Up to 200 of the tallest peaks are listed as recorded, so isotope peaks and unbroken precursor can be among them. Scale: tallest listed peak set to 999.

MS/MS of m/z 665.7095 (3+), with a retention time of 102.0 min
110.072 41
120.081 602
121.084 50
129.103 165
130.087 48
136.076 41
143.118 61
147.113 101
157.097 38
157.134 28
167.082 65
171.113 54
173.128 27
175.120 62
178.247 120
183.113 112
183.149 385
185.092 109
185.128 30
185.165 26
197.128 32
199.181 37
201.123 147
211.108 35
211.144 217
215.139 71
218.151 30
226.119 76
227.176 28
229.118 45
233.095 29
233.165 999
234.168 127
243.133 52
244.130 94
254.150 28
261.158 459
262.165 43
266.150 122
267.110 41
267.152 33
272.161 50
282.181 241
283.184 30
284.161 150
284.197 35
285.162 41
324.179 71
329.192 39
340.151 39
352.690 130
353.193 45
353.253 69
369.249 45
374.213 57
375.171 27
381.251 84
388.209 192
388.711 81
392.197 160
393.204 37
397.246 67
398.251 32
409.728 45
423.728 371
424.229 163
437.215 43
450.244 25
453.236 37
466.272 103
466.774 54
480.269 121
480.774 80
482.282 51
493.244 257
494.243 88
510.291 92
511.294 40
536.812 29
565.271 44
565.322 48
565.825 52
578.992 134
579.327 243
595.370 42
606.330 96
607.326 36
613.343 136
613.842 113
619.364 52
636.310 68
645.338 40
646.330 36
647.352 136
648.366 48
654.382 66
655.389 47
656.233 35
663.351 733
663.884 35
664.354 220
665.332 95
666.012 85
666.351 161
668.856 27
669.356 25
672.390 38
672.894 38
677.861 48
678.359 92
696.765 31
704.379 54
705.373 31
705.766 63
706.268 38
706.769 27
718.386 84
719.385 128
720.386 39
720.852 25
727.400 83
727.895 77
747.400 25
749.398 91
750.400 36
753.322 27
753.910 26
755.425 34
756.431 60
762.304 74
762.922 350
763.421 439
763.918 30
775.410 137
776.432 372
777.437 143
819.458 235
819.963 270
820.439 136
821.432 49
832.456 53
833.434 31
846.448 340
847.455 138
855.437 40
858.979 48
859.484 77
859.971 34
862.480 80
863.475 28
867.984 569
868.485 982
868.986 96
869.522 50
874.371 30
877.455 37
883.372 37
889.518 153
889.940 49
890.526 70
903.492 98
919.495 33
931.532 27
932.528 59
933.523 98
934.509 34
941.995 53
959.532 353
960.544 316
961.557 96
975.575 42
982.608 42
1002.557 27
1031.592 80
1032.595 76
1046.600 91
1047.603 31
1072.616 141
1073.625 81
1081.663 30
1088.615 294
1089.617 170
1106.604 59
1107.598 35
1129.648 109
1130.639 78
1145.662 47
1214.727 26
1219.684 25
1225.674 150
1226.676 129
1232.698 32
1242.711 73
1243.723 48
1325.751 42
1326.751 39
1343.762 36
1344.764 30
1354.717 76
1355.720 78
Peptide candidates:
  LFPLAVEHGAALIGLTMNK - 0.99
Mods: none
Elemental formula: C92H151N23O24S
Monoisotopic mass: 1994.1023 Da
Intensity explained: 60%
Bond coverage: 16 of 18
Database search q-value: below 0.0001
Precursor neutral mass: 1994.107 Da
Order not fixed by the main ion series: L1-F2
Explained peaks:
- 110.07: H immonium
- 120.08: F immonium
- 121.08: F immonium 13C
- 129.10: y1-H2O+
- 130.09: y1-NH3+
- 143.12: internal-AV-CO
- 147.11: y1+
- 157.13: internal-LA-CO
- 171.11: internal-AV
- 183.15: internal-PL-CO
- 185.13: internal-LA
- 197.13: internal-LT-H2O
- 199.18: internal-LI-CO
- 201.12: internal-VE-CO
- 211.11: internal-VE-H2O
- 211.14: internal-PL
- 215.14: internal-LT
- 227.18: internal-LI
- 229.12: internal-VE
- 233.10: internal-TM
- 233.17: a2+
- 234.17: a2+ 13C
- 244.13: y2-NH3+
- 254.15: internal-GLT-H2O
- 261.16: b2+
- 267.11: internal-EH
- 272.16: internal-GLT
- 282.18: internal-PLA
- 283.18: internal-PLA 13C
- 284.20: internal-LAV
- 369.25: internal-AALI
- 375.17: y3-NH3+
- 381.25: internal-PLAV
- 392.20: y3+
- 437.22: internal-AVEH
- 493.24: y4+
- 494.24: y4+ 13C
- 510.29: internal-PLAVE
- 511.29: internal-PLAVE 13C
- 578.99: y17+++
- 579.33: y17+++ 13C
- 606.33: y5+
- 613.34: y12++
- 613.84: y12++ 13C
- 645.34: y6-H2O+
- 646.33: y6-NH3+
- 647.35: internal-PLAVEH
- 663.35: y6+
- 664.35: y6+ 13C
- 668.86: y13-H2O++
- 669.36: y13-H2O++ 13C
- 677.86: y13++
- 718.39: y14-H2O++
- 727.40: y14++
- 727.90: y14++ 13C
- 753.91: y15-H2O++
- 762.92: y15++
- 763.42: y15++ 13C
- 763.92: y15++ 13C2
- 776.43: y7+
- 777.44: y7+ 13C
- 819.46: y16++
- 819.96: y16++ 13C
- 858.98: b17-H2O++
- 859.48: b17-H2O++ 13C
- 867.98: b17++
- 868.49: b17++ 13C
- 868.99: b17++ 13C2
- 889.52: y8+
- 890.53: y8+ 13C
- 1031.59: y10+
- 1032.60: y10+ 13C
- 1088.62: y11+
- 1089.62: y11+ 13C
- 1106.60: b11+
- 1107.60: b11+ 13C
- 1219.68: b12+
- 1225.67: y12+
- 1226.68: y12+ 13C
- 1354.72: y13+
- 1355.72: y13+ 13C

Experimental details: The sample under study is from Moorella thermoacetica ATCC 39073. Experimental condition: strain: ATCC 39073. Digestion protease: trypsin. The measurements used Orbitrap Fusion Lumos as the mass spectrometer and HCD for fragmentation.